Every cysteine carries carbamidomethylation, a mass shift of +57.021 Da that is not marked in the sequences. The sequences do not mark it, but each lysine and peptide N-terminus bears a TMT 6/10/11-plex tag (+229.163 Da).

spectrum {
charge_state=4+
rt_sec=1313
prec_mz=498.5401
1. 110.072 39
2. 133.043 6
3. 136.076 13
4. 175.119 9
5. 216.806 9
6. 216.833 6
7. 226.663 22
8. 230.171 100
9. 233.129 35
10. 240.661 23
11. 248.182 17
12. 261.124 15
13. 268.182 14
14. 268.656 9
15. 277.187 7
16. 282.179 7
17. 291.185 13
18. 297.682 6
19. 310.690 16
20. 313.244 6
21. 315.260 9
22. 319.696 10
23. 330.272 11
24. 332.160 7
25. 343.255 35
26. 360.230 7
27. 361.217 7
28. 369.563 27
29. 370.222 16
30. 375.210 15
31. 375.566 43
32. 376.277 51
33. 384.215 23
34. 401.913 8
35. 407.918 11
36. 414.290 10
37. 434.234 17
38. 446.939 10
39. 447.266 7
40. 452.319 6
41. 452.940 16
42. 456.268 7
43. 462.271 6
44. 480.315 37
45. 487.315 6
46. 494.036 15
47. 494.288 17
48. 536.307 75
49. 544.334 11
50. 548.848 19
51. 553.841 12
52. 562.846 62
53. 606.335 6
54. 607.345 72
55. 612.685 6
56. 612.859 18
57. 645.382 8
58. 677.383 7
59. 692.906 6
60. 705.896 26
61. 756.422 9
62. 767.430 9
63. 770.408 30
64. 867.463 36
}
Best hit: IHTGEKPYACK, probability 50%; LHTGEKPYACK, probability 50%
These differ only by I and L, which have the same mass.
Precursor neutral mass: 1990.131 Da
Ions assigned for the first candidate:
ion	m/z
immonium H	110.072
immonium C(cam)	133.043
immonium Y	136.076
cleaved tag	230.171
int PY-CO	233.129
b2²⁺	240.661
int PY	261.124
y2²⁺	268.656
b3-H2O²⁺	282.179
b3²⁺	291.185
b4-H2O²⁺	310.690
a1	315.260
b4²⁺	319.696
int PYA	332.160
b1	343.255
b5-H2O²⁺	375.210
b6³⁺	375.566
y1	376.277
b5²⁺	384.215
b7³⁺	407.918
y5²⁺	434.234
a2	452.319
b8³⁺	462.271
b2	480.315
p-H2O⁴⁺	494.036
p-NH3⁴⁺	494.288
y2	536.307
int GEK	544.334
b6-H2O²⁺	553.841
b6²⁺	562.846
y3	607.345
y6²⁺	612.859
int TGEK	645.382
y7²⁺	677.383
b8²⁺	692.906
y8²⁺	705.896
y9²⁺	756.422
b5	767.430
y4	770.408
y5	867.463

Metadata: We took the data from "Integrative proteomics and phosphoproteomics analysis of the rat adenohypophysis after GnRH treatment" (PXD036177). This sample is of Rattus norvegicus origin. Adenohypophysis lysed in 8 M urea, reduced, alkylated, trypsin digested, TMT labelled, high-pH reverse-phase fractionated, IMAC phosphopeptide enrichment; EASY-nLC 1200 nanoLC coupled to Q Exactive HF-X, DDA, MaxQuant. Recorded for this sample: material: adenohypophysis; multiplexed conditions: negative control and GnRH (gonadorelin) treated. Peptides were produced with trypsin as the protease. MS2 fragmentation method: HCD.